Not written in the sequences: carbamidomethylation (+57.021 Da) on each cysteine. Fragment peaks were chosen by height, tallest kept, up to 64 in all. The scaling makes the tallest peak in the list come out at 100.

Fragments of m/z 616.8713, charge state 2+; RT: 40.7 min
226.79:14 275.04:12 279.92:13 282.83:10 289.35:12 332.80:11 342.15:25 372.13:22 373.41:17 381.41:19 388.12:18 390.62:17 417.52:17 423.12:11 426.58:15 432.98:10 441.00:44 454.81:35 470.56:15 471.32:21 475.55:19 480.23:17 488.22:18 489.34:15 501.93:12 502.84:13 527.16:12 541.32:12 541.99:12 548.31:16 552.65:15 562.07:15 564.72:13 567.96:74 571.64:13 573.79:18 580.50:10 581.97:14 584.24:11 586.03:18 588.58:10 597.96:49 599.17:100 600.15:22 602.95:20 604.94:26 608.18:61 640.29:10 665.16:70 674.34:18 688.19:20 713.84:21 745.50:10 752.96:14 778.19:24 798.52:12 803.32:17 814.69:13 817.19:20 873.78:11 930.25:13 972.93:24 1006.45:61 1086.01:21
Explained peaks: 342.15 b3, 423.12 y3, 480.23 y4, 567.96 b5, 608.18 y5, 665.16 y6, 778.19 y7, 1006.45 y9
First choice: LLDLIGQGYIK
Reliability: almost certain
Also possible: -
Mods: none; Elemental formula: C58H97N13O16; Calculated monoisotopic mass: 1231.7176 Da; Mass error: +8.4 ppm; Bond coverage: 7 of 10; Source protein: ATP-dependent RNA helicase CshA (C8U37_11537, A0A2T5IGJ4); Position in protein: 134-144; Species: Trichococcus patagoniensis; Order not shown by the fragments: Y9-K11

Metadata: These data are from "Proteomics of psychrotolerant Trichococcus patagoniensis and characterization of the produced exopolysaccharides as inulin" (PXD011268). The sample material stems from Trichococcus patagoniensis. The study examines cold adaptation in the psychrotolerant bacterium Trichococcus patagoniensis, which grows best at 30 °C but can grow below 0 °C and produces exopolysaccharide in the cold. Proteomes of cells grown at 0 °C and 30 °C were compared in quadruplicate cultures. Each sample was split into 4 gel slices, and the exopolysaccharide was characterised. Recorded for this sample: strain: DSM 18806T; material: cells; treatment: growth at 0 °C; extract: French press lysate, in-gel tryptic digest; fraction: gel slice b. Protease for the digest: trypsin. MS/MS on LTQ Orbitrap, fragmentation by CID. The fragment scans are low resolution (about ±0.5 m/z).